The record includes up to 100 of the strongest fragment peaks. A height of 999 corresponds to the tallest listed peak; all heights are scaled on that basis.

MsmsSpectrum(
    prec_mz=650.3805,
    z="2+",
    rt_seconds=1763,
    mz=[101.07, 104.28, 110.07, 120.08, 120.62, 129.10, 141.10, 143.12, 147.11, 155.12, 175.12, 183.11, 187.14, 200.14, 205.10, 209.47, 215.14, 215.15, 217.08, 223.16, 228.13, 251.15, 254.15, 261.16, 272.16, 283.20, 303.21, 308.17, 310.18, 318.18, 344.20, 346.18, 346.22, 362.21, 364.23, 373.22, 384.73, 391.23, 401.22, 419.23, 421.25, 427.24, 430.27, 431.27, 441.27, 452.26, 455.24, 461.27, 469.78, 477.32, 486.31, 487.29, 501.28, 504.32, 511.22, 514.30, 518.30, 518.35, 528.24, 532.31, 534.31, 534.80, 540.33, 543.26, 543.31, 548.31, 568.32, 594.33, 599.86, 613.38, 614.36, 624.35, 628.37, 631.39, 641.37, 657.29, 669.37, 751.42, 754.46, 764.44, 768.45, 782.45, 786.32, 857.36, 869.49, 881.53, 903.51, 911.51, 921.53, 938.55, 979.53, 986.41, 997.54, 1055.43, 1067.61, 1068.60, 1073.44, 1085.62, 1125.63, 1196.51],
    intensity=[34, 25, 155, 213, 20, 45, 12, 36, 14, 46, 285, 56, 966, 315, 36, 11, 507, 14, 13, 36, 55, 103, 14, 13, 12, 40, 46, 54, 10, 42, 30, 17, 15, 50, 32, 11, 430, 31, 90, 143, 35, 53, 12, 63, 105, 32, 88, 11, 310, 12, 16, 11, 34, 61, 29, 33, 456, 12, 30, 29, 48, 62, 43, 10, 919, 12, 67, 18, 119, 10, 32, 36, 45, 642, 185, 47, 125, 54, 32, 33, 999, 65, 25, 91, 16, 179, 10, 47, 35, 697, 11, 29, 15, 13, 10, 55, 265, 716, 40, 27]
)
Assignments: 768.45 [y6] | 187.14 [a2] | 543.31 [y9++] | 1085.62 [y9] | 938.55 [y8] | 631.39 [y5] | 215.14 [b2] | 518.30 [y4] | 384.73 [y6++] | 469.78 [y8++] | 175.12 [y1] | 120.08 [F immonium] | 641.37 [precursor-H2O++] | 881.53 [y7] | 110.07 [H immonium] | 419.23 [b4] | 669.37 [b6] | 599.86 [y10++] | 441.27 [y7++] | 251.15 [internal LH] | 401.22 [b4-H2O] | 455.24 [internal FGLH] | 782.45 [b7] | 431.27 [y3] | 534.80 [y9-NH3++] | 504.32 [a5] | 1068.60 [y9-NH3] | 308.17 [internal GLH] | 751.42 [y6-NH3] | 362.21 [b3] | 534.31 [y9-H2O++] | 303.21 [y2] | 318.18 [internal LFG] | 1125.63 [b10] | 223.16 [internal LH-CO] | 205.10 [internal FG] | 421.25 [internal GLHL] | 921.53 [y8-NH3] | 501.28 [y4-NH3] | 101.07 [Q immonium] | 514.30 [b5-H2O] | 764.44 [b7-H2O] | 754.46 [a7] | 614.36 [y5-NH3] | 364.23 [internal LHL] | 391.23 [a4] | 344.20 [b3-H2O] | 532.31 [b5] | 869.49 [b8] | 997.54 [b9] | 261.16 [internal LF] | 979.53 [b9-H2O] | 461.27 [y8-NH3++] | 613.38 [y5-H2O] | 1067.61 [y9-H2O]
Potential peptides: {"TLFGLHLSQKR": "99%"}
Precursor error: +0.4 ppm
Explained intensity: 84%
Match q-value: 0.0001
Source protein: Bifunctional purine biosynthesis protein ATIC (ATIC, P31939)
Protein positions: 380-390
Species: Homo sapiens

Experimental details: Sample source (organism): Homo sapiens. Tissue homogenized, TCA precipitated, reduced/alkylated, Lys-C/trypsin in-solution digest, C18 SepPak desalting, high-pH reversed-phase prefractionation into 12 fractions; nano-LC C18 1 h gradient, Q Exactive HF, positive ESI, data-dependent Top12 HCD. Sample details: material: right atrium biopsy; clinical group: mitral valve regurgitation; fraction: 7. Digestion was done with trypsin. Fragmentation | HCD.